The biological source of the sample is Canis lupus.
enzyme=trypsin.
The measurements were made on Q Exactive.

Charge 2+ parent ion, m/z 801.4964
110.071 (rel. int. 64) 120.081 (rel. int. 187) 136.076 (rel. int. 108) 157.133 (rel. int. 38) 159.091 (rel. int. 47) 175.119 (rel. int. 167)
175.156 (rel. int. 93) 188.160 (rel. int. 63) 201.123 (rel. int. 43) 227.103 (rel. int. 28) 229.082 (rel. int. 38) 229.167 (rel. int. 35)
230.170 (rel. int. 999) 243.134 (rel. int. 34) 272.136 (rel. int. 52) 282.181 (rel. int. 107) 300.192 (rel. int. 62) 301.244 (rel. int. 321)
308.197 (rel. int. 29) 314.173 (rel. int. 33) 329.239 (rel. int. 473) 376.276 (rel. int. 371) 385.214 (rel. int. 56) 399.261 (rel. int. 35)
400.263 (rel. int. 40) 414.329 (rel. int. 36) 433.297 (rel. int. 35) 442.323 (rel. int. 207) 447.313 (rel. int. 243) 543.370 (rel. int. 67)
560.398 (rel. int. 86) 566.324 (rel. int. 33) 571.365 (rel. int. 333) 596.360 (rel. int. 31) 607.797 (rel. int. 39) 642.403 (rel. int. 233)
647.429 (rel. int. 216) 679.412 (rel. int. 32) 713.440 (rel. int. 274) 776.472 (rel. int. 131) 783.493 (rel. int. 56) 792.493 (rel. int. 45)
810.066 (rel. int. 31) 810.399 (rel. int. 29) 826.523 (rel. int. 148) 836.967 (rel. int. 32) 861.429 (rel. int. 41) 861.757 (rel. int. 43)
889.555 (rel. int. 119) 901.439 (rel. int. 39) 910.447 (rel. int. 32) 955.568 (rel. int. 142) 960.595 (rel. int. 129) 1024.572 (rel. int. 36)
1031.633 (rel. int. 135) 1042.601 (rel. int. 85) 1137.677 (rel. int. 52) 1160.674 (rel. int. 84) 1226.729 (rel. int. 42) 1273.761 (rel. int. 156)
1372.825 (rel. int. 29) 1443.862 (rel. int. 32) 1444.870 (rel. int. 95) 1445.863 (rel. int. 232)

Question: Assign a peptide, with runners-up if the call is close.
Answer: (tmt)-VLEAALESLAK(tmt)
Chance of being right: 99%

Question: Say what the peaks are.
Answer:
whole tag 230.170
b(1) 329.239
y(1) 376.276
b(3) 571.365
a(1) 301.244
b(5) 713.440
y(2) 447.313
b(4) 642.403
y(4) 647.429
b(2) 442.323
y(10) 1273.761
b(6) 826.523
b(7) 955.568
y(8) 1031.633
y(5) 776.472
y(7) 960.595
y(6) 889.555
y(3) 560.398
b(8) 1042.601
y(9) 1160.674
a(3) 543.370
b(9)-H2O 1137.677
p-H2O++ 792.493
internal SL 201.123
b(10) 1226.729
a(2) 414.329
internal LE 243.134
internal LEA 314.173

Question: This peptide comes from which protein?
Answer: Histidine-rich glycoprotein (FETUB, A0A8C0NY37), residues 166 to 176.

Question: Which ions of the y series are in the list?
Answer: y1, y2, y3, y4, y5, y6, y7, y8, y9 and y10.